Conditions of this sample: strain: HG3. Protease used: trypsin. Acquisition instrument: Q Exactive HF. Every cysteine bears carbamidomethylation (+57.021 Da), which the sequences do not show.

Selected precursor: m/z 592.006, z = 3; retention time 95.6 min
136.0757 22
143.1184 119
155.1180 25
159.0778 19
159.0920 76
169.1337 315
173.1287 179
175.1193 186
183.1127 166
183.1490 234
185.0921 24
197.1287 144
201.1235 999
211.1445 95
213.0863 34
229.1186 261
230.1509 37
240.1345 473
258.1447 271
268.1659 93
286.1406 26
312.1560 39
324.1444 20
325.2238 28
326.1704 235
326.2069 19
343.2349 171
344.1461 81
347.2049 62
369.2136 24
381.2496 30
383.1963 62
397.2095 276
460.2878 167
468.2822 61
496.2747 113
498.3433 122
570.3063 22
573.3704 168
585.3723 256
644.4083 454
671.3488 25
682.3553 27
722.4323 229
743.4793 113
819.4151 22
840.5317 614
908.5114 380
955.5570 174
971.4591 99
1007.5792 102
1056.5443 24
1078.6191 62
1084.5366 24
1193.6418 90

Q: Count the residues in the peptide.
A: The peptide has 16 residues.

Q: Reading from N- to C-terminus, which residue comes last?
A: R, that is, arginine.

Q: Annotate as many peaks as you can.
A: 175.1193 (y1), 498.3433 (y4), 585.3723 (y5), 722.4323 (y6), 908.5114 (y7), 1007.5792 (y8), 1078.6191 (y9), 1193.6418 (y10), 201.1235 (b2), 258.1447 (b3), 468.2822 (b5), 183.1127 (b2-H2O), 240.1345 (b3-H2O), 173.1287 (a2), 230.1509 (a3), 183.1490 (internal-LP-CO), 185.0921 (internal-SP), 211.1445 (internal-LP), 268.1659 (internal-GLP), 286.1406 (internal-DAV), 324.1444 (internal-WH), 326.1704 (internal-PLD), 381.2496 (internal-GLPL), 397.2095 (internal-PLDA), 496.2747 (internal-PLDAV), 682.3553 (internal-PLDAVW), 159.0920 (W immonium)

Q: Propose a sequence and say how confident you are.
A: LSGLPLDAVWHSPLLR (prob. 99%)
Probably co-isolated: DLDPVAILTAR/2 at m/z 592.34, with 229.1186 (b2), 344.1461 (b3), 347.2049 (y3), 460.2878 (y4), 573.3704 (y5), 644.4083 (y6), 743.4793 (y7), 840.5317 (y8), 955.5570 (y9)